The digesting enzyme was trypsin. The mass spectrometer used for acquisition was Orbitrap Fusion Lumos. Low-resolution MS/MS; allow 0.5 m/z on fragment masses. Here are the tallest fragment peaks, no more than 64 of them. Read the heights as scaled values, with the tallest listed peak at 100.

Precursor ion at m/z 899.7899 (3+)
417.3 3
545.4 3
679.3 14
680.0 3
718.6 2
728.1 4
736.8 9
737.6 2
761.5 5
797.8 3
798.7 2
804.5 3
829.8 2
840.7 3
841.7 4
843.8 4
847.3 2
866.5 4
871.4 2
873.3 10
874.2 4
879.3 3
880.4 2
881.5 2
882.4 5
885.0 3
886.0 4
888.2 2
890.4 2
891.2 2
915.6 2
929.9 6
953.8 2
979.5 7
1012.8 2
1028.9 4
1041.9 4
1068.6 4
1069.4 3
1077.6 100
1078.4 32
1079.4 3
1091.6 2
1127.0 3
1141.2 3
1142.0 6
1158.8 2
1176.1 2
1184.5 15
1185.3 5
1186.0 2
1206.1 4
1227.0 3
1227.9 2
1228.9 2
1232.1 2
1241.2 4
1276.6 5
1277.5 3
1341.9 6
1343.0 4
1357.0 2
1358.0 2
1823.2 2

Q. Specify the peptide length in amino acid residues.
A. 26 residues in total.

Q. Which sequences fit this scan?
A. TGEEKPVVISADDGMRPNANVADLAK (confidence 99%)

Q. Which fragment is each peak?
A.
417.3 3 b(4)
545.4 3 b(5)
679.3 14 y(13) 2+
680.0 3 unassigned
718.6 2 unassigned
728.1 4 unassigned
736.8 9 y(14) 2+
737.6 2 unassigned
761.5 5 unassigned
797.8 3 unassigned
798.7 2 unassigned
804.5 3 unassigned
829.8 2 unassigned
840.7 3 unassigned
841.7 4 unassigned
843.8 4 b(16) 2+
847.3 2 unassigned
866.5 4 unassigned
871.4 2 unassigned
873.3 10 y(17) 2+
874.2 4 unassigned
879.3 3 unassigned
880.4 2 unassigned
881.5 2 unassigned
882.4 5 unassigned
885.0 3 unassigned
886.0 4 unassigned
888.2 2 unassigned
890.4 2 unassigned
891.2 2 unassigned
915.6 2 unassigned
929.9 6 unassigned
953.8 2 unassigned
979.5 7 unassigned
1012.8 2 unassigned
1028.9 4 unassigned
1041.9 4 unassigned
1068.6 4 unassigned
1069.4 3 unassigned
1077.6 100 unassigned
1078.4 32 unassigned
1079.4 3 unassigned
1091.6 2 unassigned
1127.0 3 unassigned
1141.2 3 y(22) 2+
1142.0 6 unassigned
1158.8 2 unassigned
1176.1 2 unassigned
1184.5 15 b(23) 2+
1185.3 5 unassigned
1186.0 2 unassigned
1206.1 4 unassigned
1227.0 3 unassigned
1227.9 2 unassigned
1228.9 2 unassigned
1232.1 2 unassigned
1241.2 4 unassigned
1276.6 5 unassigned
1277.5 3 unassigned
1341.9 6 unassigned
1343.0 4 unassigned
1357.0 2 unassigned
1358.0 2 unassigned
1823.2 2 unassigned

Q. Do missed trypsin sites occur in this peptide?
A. None present.

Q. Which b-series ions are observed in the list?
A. b4, b5, b16 and b23.